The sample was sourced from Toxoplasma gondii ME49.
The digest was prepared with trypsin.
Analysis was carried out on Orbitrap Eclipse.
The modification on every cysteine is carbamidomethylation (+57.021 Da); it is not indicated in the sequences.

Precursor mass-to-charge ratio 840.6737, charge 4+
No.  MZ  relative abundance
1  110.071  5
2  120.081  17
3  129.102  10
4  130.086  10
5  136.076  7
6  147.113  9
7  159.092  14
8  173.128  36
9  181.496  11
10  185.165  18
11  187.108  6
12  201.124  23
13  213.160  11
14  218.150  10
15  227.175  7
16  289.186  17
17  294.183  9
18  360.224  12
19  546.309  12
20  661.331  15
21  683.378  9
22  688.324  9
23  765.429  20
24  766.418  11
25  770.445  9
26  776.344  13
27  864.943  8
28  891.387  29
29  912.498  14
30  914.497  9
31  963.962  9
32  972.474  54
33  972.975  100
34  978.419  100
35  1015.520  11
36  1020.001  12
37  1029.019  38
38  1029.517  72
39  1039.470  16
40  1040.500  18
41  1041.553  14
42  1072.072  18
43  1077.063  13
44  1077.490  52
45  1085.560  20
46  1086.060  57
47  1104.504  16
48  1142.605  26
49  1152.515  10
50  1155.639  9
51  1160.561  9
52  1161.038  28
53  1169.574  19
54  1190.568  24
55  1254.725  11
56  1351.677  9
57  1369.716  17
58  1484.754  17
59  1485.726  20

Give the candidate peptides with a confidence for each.
LVTSHGGIFQESLDKDTDLLLVSDDDWAAAK (99%)

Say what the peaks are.
110.071  H immonium
120.081  F immonium
129.102  y1-H2O
130.086  y1-NH3
147.113  y1
159.092  W immonium
185.165  a2
187.108  internal VS
201.124  y2-NH3
213.160  b2
218.150  y2
227.175  internal LL
289.186  y3
360.224  y4
546.309  y5
661.331  y6
765.429  b8
891.387  y8
912.498  b9
963.962  b18-NH3++
972.474  b18++
972.975  b18++ M+1
978.419  y9
1020.001  b19-H2O++
1029.019  b19++
1029.517  b19++ M+1
1077.490  y10
1085.560  b20++
1160.561  y21++
1190.568  y11
1369.716  b13
1484.754  b14

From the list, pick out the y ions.
y1, y2, y3, y4, y5, y6, y8, y9, y10, y11 and y21.

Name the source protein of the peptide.
Poly [ADP-ribose] polymerase (TGME49_270840, S8GIX6), residues 304 to 334.

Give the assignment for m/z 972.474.
At m/z 972.474: b18++, corresponding to the first 18 residues (LVTSHGGIFQESLDKDTD), charge 2+.

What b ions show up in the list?
b2, b8, b9, b13, b14, b18, b19 and b20.